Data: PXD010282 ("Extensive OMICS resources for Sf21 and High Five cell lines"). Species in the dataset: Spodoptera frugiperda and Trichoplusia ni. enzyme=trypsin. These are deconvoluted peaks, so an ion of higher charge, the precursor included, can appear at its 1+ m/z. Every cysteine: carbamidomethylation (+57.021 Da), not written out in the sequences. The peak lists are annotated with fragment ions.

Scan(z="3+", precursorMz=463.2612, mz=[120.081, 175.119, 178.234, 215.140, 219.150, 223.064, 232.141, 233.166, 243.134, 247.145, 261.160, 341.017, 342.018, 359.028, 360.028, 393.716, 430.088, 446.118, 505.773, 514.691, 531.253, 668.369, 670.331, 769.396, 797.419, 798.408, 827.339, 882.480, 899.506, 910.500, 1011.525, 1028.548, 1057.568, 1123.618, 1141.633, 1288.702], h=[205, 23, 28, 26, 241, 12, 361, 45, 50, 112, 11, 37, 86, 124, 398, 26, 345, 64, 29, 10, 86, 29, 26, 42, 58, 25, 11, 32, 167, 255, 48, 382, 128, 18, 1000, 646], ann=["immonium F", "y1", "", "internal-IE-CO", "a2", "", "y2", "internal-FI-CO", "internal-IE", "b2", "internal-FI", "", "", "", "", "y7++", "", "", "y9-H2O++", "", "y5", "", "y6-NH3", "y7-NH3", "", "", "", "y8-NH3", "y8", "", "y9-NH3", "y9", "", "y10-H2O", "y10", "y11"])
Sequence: VFIELVRPSDGR (99%)
Mods: none
Formula: C62H102N18O18
Calculated monoisotopic mass: 1386.7619 Da
Matched intensity: 69%
Bonds covered: 8 of 11